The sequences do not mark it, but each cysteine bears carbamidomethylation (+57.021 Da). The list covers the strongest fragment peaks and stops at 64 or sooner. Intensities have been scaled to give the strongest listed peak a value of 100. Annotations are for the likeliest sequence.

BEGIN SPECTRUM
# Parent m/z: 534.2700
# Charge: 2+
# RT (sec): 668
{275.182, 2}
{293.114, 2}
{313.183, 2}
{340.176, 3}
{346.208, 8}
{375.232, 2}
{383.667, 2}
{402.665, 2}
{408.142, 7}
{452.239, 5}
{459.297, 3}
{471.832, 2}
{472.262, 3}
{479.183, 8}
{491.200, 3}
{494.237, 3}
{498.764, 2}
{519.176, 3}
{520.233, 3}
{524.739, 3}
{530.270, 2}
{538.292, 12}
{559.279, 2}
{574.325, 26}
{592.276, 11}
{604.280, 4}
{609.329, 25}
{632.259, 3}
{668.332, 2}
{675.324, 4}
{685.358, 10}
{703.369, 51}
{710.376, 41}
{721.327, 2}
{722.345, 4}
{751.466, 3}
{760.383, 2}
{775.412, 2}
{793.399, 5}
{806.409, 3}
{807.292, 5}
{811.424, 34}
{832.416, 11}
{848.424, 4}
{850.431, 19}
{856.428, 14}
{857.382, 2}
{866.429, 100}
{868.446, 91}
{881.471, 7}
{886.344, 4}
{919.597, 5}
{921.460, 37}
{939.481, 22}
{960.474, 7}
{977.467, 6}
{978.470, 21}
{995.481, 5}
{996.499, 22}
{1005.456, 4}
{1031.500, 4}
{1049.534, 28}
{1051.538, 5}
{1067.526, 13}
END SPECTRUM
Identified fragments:
538.29,y4
609.33,y5
710.38,y6
811.42,y7
868.45,y8
939.48,y9
996.50,y10
806.41,b9
850.43,y8-H2O
What it could be:
1. AGAGTTAYLN(deam)K, confident
PTMs: deamidation on N10
Formula: C46H74N12O17
Monoisotopic mass: 1066.5295 Da
Stretches of unproven order: Y8-L9, N10-K11

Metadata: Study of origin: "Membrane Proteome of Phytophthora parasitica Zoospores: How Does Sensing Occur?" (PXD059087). Taxon: Phytophthora nicotianae. Recorded for this sample: material: zoospore flagella membrane fraction; time: zoospore stage; medium: V8 liquid medium, then 2% water agar for 7 days, zoospores released in water; extract: membrane-enriched (Mem-PER), SDS-PAGE gel band in-gel tryptic digest. Enzymatic digestion was performed using trypsin. The data come from timsTOF Pro.